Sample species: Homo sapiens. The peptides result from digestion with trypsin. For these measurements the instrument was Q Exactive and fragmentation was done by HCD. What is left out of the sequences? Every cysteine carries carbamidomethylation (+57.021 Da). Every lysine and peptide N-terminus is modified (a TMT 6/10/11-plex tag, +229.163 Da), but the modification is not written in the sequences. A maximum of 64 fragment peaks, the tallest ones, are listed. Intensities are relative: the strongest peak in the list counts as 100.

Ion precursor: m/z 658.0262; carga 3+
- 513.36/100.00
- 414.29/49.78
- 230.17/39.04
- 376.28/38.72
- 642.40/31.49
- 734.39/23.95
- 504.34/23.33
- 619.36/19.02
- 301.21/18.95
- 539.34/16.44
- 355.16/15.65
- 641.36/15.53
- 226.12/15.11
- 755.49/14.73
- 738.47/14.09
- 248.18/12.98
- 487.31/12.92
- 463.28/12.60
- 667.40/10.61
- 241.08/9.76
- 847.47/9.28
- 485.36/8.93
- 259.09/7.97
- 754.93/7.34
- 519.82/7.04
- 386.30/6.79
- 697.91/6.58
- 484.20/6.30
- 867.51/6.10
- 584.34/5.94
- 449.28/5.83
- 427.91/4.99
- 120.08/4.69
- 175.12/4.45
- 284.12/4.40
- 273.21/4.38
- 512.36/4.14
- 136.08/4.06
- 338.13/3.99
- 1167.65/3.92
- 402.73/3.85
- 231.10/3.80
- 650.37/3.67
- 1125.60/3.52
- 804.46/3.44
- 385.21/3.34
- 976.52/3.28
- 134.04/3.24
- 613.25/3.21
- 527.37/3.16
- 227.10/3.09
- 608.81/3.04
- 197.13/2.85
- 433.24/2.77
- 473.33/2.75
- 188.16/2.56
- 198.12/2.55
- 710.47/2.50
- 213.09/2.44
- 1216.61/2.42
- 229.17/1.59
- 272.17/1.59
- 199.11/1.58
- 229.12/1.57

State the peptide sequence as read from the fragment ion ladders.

With m/z 658.0262 and charge 3+, the precursor has a neutral mass of 1971.057 Da.

y series read C-terminus first; origin at water plus a proton (19.018):
y1 376.28: +357.26 = K(+229.16)
y2 504.34: +128.06 = Q
y3 619.36: +115.02 = D
y4 734.39: +115.03 = D
y5 847.47: +113.08 = L/I
y6 976.52: +129.05 = E
Gap between the last y ion and the whole peptide (MH+): 995.54 = residues not identified by this step

b ions: N-terminus first, starting mass one proton (1.007):
b1 301.21: +300.20 = A with the terminal +229.16
b2 414.29: +113.08 = L/I
b3 513.36: +99.07 = V
b5 738.47: +225.11 = maybe P + Q; order not shown
b6 867.51: +129.04 = E
b8 1125.60: +258.09 = perhaps E + E

Given the precursor mass, the b ion at 867.51 and the y ion at 976.52 break bonds that are 129.04 apart: E

Reading, N- to C-terminus: ALV(225.11 Da)EEELDDQK (unresolved stretches are given as masses). Each L may be isoleucine.

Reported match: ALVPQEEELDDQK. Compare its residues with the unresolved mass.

Gap 225.11 -> PQ (225.111)
The whole peptide comes to 1971.057 Da, against 1971.057 measured.

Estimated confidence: very high
Assigned peaks:
197.13 int(VP)
198.12 int(PQ-CO)
226.12 int(PQ)
229.12 int(LD)
230.17 cleaved tag
231.10 int(EE-CO)
241.08 int(EE-H2O)
259.09 int(EE)
273.21 a1
301.21 b1
355.16 int(PQE)
376.28 y1
386.30 a2
414.29 b2
484.20 int(PQEE)
485.36 a3
487.31 y2-NH3
504.34 y2
513.36 b3
613.25 int(PQEEE)
619.36 y3
710.47 a5
734.39 y4
738.47 b5
847.47 y5
867.51 b6
976.52 y6
1125.60 b8